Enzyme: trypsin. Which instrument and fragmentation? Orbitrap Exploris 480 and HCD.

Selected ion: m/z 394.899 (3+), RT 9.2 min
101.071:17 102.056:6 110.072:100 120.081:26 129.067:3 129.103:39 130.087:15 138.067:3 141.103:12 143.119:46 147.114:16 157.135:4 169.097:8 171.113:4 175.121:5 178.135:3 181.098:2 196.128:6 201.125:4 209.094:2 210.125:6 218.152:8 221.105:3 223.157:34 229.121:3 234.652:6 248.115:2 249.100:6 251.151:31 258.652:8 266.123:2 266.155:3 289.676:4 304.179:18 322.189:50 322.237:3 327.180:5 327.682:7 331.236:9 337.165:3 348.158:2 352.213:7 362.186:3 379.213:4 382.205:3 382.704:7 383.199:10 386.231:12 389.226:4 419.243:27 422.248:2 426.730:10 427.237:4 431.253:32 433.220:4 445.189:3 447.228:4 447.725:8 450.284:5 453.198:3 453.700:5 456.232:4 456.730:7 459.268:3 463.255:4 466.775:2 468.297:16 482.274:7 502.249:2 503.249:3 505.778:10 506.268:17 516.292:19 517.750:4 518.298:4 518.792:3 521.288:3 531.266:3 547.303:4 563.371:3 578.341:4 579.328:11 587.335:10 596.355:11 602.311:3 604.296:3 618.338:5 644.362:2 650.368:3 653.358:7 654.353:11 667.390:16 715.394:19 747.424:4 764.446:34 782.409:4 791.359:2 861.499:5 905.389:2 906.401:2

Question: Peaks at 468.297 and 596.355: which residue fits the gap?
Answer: Measured gap 128.058 versus residue mass 128.059: a match to glutamine (Q).

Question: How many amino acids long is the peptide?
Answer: 11 residues.

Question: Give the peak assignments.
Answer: 110.072 is immonium H; 322.189 is b3; 129.103 is y1-H2O; 764.446 is y7; 223.157 is a2; 431.253 is y8²⁺; 251.151 is b2; 419.243 is b4; 715.394 is b7; 516.292 is b5; 304.179 is b3-H2O; 101.071 is immonium Q; 468.297 is y4; 667.390 is y6; 147.114 is y1; 130.087 is y1-NH3; 141.103 is internal-AP-CO; 596.355 is y5; 579.328 is y5-NH3; 587.335 is b6; 426.730 is b8²⁺; 331.236 is y3; 218.152 is y2; 169.097 is internal-AP; 258.652 is b5²⁺; 234.652 is y4²⁺; 210.125 is b4²⁺; 450.284 is y4-H2O; 861.499 is y8; 618.338 is internal-PAQHLA; 389.226 is prec-NH3³⁺; 201.125 is y2-NH3; 747.424 is y7-NH3; 379.213 is internal-QHL; 547.303 is internal-PAQHL; 650.368 is y6-NH3; 518.792 is b10²⁺; 337.165 is internal-AQH; 466.775 is y9²⁺

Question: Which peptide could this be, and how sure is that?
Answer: {"HIAPPAQHLAK": "firm"}

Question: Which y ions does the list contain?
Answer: y1, y2, y3, y4, y5, y6, y7, y8 and y9.